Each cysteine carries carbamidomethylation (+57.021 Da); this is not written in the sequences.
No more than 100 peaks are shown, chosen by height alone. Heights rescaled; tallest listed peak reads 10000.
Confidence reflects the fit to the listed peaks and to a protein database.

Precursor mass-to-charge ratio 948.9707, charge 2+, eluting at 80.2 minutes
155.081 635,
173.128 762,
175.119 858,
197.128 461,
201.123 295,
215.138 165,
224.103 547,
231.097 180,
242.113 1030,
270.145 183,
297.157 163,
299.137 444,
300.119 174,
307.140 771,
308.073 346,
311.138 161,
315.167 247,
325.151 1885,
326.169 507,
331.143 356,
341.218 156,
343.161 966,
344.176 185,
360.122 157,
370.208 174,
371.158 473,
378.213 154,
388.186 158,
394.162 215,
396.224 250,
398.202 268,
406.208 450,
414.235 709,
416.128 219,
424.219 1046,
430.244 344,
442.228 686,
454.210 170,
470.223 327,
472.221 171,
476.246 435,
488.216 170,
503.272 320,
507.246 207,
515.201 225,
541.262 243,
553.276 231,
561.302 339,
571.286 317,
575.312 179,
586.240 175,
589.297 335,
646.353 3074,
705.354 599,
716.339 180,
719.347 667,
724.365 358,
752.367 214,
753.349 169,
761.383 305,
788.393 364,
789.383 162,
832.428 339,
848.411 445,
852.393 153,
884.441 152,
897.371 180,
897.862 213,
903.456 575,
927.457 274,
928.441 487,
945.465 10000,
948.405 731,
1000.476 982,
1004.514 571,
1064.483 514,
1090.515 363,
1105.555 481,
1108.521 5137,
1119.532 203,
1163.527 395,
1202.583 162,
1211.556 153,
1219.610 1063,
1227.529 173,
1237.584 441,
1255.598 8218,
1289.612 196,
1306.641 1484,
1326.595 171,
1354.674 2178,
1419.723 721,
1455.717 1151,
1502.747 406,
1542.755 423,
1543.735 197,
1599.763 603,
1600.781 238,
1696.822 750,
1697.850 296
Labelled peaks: y1 (175.119), y4 (476.246), y5 (575.312), y6 (646.353), y7 (761.383), y8 (848.411), y9 (945.465), y10 (1108.521), y11 (1255.598), y12 (1354.674), y13 (1455.717), y14 (1542.755), y15 (1599.763), y16 (1696.822), b2 (201.123), b5 (442.228), y3-NH3 (388.186), y9-H2O (927.457), y9-NH3 (928.441), y10-H2O (1090.515), y11-H2O (1237.584), y13-H2O++ (719.347), b5-H2O (424.219), a2 (173.128), a5 (414.235), internal PG (155.081), internal PGS-H2O (224.103), internal TE (231.097), internal PGS (242.113), internal PSD (300.119), internal FY (311.138), internal PGST (343.161), internal PSDA (371.158), internal PSDAV (470.223), internal PSDAVA (541.262), internal PGSTVF (589.297)
What it could be:
1. SIPGSTVFYPSDAVATER [99%]
PTMs: none
Theoretical neutral mass: 1895.9265 Da
Precursor mass error: +0.2 ppm
Intensity explained: 66%
Order taken from the database: S1-I2, A15-E17

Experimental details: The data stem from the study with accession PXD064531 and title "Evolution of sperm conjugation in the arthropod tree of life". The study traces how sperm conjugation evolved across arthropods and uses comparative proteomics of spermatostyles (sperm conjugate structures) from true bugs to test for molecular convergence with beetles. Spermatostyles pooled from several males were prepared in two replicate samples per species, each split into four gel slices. Sample conditions: organism: Cuerna striata; material: spermatostyles (pooled from several males); extract: SDS-PAGE gel slice, in-gel tryptic digest; fraction: gel slice 2. Enzyme used for proteolysis: trypsin. Spectrometer: Orbitrap Fusion Lumos.